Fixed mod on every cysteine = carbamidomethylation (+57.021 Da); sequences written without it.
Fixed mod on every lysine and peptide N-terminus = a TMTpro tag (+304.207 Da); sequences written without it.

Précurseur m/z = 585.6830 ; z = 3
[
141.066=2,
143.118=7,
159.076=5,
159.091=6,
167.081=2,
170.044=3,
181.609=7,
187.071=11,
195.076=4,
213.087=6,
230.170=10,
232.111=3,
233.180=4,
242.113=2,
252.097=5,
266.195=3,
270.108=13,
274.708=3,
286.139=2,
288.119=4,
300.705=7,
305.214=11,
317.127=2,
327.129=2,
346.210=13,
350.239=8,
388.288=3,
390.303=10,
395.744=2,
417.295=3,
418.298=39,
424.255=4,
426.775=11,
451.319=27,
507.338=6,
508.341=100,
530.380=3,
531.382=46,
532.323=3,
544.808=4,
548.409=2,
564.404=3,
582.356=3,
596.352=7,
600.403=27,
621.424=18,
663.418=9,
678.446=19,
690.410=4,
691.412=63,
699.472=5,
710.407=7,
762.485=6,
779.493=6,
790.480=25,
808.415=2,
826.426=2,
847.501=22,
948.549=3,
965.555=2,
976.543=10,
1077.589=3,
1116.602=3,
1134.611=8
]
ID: ILCVGETGLGK [weak]; or ILCVGETGIGK [weak]
Leucine and isoleucine cannot be told apart here.
Observed mass: 1754.027 Da
Labelled peaks, assuming the first: y2 at 508.341 | b3 at 691.412 | b2 at 531.382 | b1 at 418.298 | y1 at 451.319 | b4 at 790.480 | b5 at 847.501 | y4 at 678.446 | y3 at 621.424 | int. GET-H2O at 270.108 | intact tag at 305.214 | int. GE at 187.071 | b6 at 976.543 | a1 at 390.303 | a3 at 663.418 | b8 at 1134.611 | y5 at 779.493 | a4 at 762.485 | int. TG at 159.076 | int. GET at 288.119 | b7 at 1077.589 | b8-H2O at 1116.602 | a6 at 948.549 | int. VGE at 286.139 | y7 at 965.555 | int. CVG at 317.127 | int. TG-H2O at 141.066

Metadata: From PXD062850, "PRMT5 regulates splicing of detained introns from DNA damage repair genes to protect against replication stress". Source species: Homo sapiens. Conditions of this sample: material: Merkel cell carcinoma cells. The protein sample was treated with trypsin for digestion. The fragmentation method was HCD, and the measurements were made on Orbitrap Eclipse.